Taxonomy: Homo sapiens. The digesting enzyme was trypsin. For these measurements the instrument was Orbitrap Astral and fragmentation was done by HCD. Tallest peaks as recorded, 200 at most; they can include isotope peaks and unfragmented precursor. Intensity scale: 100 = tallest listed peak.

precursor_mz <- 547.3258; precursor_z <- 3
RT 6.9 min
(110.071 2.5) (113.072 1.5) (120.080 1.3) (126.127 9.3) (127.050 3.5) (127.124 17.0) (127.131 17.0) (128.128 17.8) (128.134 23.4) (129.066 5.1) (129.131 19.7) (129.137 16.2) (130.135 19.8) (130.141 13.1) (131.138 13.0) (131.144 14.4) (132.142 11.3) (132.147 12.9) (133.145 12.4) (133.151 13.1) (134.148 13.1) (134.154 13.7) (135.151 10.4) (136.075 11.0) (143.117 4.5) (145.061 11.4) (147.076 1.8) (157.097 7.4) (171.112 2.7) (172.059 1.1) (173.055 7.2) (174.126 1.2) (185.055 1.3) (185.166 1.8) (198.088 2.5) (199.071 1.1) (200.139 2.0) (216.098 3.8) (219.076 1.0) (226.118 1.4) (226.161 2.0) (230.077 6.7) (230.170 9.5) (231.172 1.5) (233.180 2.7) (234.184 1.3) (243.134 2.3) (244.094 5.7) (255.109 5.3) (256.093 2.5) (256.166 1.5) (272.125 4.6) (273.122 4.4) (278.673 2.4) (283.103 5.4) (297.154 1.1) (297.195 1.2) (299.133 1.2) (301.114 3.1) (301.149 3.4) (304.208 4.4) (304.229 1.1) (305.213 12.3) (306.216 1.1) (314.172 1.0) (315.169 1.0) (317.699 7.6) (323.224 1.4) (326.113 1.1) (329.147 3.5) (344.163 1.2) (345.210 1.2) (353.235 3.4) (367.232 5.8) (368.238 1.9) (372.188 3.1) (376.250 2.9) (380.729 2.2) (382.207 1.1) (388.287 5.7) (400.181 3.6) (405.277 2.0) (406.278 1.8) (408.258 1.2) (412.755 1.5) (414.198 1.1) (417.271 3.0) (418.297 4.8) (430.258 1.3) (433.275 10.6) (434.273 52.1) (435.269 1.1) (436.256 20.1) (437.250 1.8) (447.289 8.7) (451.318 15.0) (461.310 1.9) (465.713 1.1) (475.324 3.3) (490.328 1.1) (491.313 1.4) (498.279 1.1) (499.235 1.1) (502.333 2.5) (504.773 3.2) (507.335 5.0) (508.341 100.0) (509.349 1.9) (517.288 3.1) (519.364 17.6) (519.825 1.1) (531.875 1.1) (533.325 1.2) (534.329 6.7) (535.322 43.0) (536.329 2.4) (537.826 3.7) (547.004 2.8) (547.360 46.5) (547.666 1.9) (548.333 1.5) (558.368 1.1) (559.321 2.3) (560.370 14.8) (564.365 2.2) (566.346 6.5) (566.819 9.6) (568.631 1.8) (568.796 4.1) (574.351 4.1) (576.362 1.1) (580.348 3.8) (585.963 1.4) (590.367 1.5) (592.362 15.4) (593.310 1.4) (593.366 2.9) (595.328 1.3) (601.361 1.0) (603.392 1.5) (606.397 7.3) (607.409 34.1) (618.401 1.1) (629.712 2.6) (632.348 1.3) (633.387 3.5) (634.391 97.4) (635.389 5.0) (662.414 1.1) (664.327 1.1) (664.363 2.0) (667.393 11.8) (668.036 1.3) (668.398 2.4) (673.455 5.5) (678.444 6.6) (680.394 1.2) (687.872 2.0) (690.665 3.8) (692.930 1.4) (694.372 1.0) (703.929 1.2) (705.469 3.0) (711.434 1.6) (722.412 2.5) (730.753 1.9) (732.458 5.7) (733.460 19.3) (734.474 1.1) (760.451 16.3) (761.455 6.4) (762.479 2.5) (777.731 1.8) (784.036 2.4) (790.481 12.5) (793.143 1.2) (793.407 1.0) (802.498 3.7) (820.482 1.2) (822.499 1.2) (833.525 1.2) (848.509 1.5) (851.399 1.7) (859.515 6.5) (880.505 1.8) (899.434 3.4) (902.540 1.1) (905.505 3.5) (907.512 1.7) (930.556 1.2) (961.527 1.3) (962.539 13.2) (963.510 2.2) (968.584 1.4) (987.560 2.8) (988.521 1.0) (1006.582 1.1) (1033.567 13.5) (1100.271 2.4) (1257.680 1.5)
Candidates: {"(tmtpro)-MVVVGN(deam)GAVGK(tmtpro)": "99%"}
Elemental formula: C60[13C]14H128N14[15N]4O20S | Precursor error: -4.2 ppm | Backbone bonds with an ion: 10 of 10 | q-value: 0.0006 | From protein: Ras-related protein Rab-23 (RAB23, Q9ULC3) | Location: 12-22 | Protein's organism: Homo sapiens
Marked peaks:
y1: 451.318
y1(2+): 226.161
y2: 508.341
y3: 607.409
y3(2+): 304.208
y4: 678.444
y7: 907.512
y8: 1006.582
b1: 436.256
b2: 535.322
b3: 634.391
b4: 733.460
b5: 790.481
b6: 905.505
b8: 1033.567
y2-H2O: 490.328
y2-NH3: 491.313
a1: 408.258
a3: 606.397
a4: 705.469
precursor(2+): 820.482
int. GA: 129.066
int. AV-CO: 143.117
int. GN(deam)-CO: 145.061
int. VG: 157.097
int. AV: 171.112
int. GN(deam): 173.055
int. GN(deam)G: 230.077
int. N(deam)GA: 244.094
int. VVG: 256.166
int. VGN(deam): 272.125
int. GN(deam)GA: 301.114
int. VGN(deam)G: 329.147
tag ion: 305.213
reporter ion: 126.127
reporter ion: 127.124
reporter ion: 127.131
reporter ion: 128.128
reporter ion: 128.134
reporter ion: 129.131
reporter ion: 129.137
reporter ion: 130.135
reporter ion: 130.141
reporter ion: 131.138
reporter ion: 131.144
reporter ion: 132.142
reporter ion: 132.147
reporter ion: 133.145
reporter ion: 133.151
reporter ion: 134.148
reporter ion: 134.154
reporter ion: 135.151
tag ion 13C: 306.216
y2 13C: 509.349
b2 13C: 536.329
b3 13C: 635.389